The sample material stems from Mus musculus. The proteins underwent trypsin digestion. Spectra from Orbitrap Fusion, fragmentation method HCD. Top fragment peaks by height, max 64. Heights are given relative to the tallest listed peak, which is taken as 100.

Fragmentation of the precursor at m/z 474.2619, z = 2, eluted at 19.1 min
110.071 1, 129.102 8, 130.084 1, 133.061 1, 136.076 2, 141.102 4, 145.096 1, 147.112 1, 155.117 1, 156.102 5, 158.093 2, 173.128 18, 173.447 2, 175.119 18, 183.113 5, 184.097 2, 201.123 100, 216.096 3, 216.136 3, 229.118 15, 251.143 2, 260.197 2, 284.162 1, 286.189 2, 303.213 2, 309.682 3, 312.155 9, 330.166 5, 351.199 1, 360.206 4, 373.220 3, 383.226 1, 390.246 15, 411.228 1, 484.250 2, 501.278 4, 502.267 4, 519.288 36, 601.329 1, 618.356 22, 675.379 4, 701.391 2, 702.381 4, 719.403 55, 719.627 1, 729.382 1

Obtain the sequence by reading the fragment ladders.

Precursor: m/z 474.2619; charge: 2+; neutral mass: 946.509 Da.

y series, read from the C-terminus, beginning at water plus a proton (19.018):
y1 175.119: +156.101 = R
y2 303.213: +128.094 = K
y3 390.246: +87.033 = S
y4 519.288: +129.042 = E
y5 618.356: +99.068 = V
y6 719.403: +101.047 = T
From the end of the y ladder to the whole peptide (MH+): 228.11 = a mass that would fit D + L/I, or E + V

Reading the b ions from the N-terminus, with a proton (1.007) as the start:
b2 229.118: +228.111 = a mass that would fit D + L/I, or E + V, or M + P
b3 330.166: +101.048 = T

Together the steps give (228.111 Da)TVESKR, with each open stretch written as its mass.

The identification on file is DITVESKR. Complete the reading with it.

228.111: DI, 228.111 by calculation
Its calculated mass is 946.508 Da, and the precursor gives 946.509.

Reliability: 99%
Peak assignments:
  201.123 a2
  719.403 y6
  519.288 y4
  618.356 y5
  175.119 y1
  229.118 b2
  390.246 y3
  312.155 b3-H2O
  330.166 b3
  702.381 y6-NH3
  501.278 y4-H2O
  360.206 y6^2
  373.220 y3-NH3
  216.136 internal SK
  309.682 y5^2
  701.391 y6-H2O
  303.213 y2
  158.093 y1-NH3
  251.143 y4-H2O^2
  286.189 y2-NH3
  601.329 y5-NH3
  351.199 y6-H2O^2